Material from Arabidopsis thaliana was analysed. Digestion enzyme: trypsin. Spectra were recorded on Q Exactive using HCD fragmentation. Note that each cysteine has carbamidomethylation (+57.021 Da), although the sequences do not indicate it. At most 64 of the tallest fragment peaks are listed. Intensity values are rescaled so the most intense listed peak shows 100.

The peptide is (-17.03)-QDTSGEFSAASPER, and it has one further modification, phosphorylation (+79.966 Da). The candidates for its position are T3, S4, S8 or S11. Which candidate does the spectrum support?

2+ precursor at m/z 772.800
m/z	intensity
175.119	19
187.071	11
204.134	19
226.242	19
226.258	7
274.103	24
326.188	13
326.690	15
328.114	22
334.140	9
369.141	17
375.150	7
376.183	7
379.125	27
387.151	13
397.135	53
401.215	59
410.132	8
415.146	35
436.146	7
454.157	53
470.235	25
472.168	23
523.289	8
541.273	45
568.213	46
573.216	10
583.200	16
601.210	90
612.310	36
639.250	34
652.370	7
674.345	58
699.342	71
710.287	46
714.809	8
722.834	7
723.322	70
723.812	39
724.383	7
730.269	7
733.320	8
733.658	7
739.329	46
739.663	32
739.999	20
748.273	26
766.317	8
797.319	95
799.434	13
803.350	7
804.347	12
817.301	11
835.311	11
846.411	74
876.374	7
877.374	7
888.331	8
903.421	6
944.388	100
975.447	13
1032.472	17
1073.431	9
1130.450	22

The answer is S11, corresponding to (-17.03)-QDTSGEFSAAS(+79.97)PER. y4 at 568.213, y5 at 639.250 and y6 at 710.287 can be matched with the modification on S11, but not with it on S8. Placement on S11 fits b6 at 601.210, y7 at 797.319 and y8 at 944.388; placement on S4 does not. For b6 at 601.210, y7 at 797.319 and y8 at 944.388, S11 gives a match and placement on T3 gives none.

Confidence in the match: confident
Ion assignments:
ion	m/z
y1	175.119
int. GE	187.071
int. SGE	274.103
b3	328.114
int. GEF	334.140
int. TSGE	375.150
a4	387.151
b4-H2O	397.135
y3	401.215
b4	415.146
b5-H2O	454.157
y4-H3PO4	470.235
b5	472.168
y5-H3PO4	541.273
y4	568.213
a6	573.216
b6-H2O	583.200
b6	601.210
y6-H3PO4	612.310
y5	639.250
y7-H3PO4	699.342
y6	710.287
prec-H3PO4^2	723.812
b7-H2O	730.269
b7	748.273
y7	797.319
b8-H2O	817.301
b8	835.311
y8-H3PO4	846.411
b9-H2O	888.331
y8	944.388
y9-H3PO4	975.447
y10-H3PO4	1032.472
y9	1073.431
y10	1130.450